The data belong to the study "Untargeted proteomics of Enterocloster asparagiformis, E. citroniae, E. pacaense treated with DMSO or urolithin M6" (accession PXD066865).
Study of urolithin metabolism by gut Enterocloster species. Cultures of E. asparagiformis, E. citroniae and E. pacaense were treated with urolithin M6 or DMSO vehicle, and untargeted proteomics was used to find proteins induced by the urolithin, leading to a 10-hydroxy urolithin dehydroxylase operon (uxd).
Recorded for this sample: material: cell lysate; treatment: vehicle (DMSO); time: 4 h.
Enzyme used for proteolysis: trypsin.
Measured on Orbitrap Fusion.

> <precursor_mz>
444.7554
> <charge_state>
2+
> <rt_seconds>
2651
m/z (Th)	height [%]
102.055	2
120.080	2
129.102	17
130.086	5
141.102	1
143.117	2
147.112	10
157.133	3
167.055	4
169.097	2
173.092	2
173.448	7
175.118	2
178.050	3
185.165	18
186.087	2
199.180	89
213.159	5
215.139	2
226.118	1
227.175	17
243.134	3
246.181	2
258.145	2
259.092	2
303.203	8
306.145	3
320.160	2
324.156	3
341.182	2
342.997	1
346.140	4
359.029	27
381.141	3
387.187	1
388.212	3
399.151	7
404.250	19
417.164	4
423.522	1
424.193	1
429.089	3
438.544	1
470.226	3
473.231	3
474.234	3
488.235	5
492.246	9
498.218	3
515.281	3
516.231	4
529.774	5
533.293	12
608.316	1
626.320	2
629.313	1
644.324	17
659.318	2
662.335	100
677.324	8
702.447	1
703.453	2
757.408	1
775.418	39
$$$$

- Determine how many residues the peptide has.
  8 residues.

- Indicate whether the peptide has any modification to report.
  No modification to report.

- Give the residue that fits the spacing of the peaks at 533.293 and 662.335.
  The two peaks differ by 129.042; this matches glutamate (E), residue mass 129.043.

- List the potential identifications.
  IIEETGVK (99%)

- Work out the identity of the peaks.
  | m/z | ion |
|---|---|
| 662.335 | y6 |
| 199.180 | a2 |
| 775.418 | y7 |
| 404.250 | y4 |
| 129.102 | y1-H2O |
| 644.324 | y6-H2O |
| 227.175 | b2 |
| 533.293 | y5 |
| 147.112 | y1 |
| 303.203 | y3 |
| 130.086 | y1-NH3 |
| 417.164 | int EETG |
| 388.212 | y7++ |
| 515.281 | y5-H2O |
| 243.134 | int IE |
| 246.181 | y2 |
| 258.145 | y5-H2O++ |
| 215.139 | int IE-CO |
| 259.092 | int EE |
| 102.055 | immonium E |
| 757.408 | y7-H2O |
| 387.187 | int ETGV |

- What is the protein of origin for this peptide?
  Polyribonucleotide nucleotidyltransferase (pnp, A0ABV2G450, Enterocloster citroniae), residues 580 to 587 (not unique: other genes encoding it, 2).

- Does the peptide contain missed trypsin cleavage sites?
  Count: 0.

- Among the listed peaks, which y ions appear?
  y1, y2, y3, y4, y5, y6 and y7.